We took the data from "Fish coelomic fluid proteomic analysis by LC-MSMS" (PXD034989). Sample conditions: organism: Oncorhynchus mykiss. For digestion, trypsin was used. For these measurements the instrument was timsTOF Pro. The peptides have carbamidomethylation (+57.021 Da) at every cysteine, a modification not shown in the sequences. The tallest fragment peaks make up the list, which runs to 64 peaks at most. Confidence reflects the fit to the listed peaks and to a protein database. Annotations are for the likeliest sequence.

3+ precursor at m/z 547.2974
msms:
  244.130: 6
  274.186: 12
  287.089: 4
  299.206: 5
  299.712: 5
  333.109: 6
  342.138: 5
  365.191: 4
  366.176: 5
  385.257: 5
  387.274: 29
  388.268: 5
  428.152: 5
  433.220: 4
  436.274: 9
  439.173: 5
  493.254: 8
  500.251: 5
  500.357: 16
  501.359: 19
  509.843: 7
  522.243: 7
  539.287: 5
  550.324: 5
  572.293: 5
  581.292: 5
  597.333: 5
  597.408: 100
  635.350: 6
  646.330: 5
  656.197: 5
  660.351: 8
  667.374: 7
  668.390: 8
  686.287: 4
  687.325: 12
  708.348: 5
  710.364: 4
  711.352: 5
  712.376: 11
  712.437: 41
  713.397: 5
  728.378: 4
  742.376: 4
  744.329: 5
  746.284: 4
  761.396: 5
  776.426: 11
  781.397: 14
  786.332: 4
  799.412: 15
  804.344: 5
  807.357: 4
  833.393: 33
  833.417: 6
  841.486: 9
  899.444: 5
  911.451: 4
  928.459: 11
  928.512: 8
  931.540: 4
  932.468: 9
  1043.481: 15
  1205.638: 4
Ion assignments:
* 274.186 = y2
* 299.206 = y5^2
* 365.191 = int. LHN
* 387.274 = y3
* 500.357 = y4
* 522.243 = b9^2
* 597.408 = y5
* 712.376 = b6
* 712.437 = y6
* 728.378 = y12^2
* 776.426 = y13-NH3^2
* 781.397 = b7-H2O
* 799.412 = b7
* 841.486 = y7
* 928.459 = b8
* 928.512 = y8
* 1043.481 = b9
* 1205.638 = y10
Sequence: AILHNYSEDPIIVR
Conf.: 0.99
Monoisotopic mass: 1638.8730 Da
Share of listed intensity explained: 52%
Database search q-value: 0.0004
Neutral mass: 1638.870 Da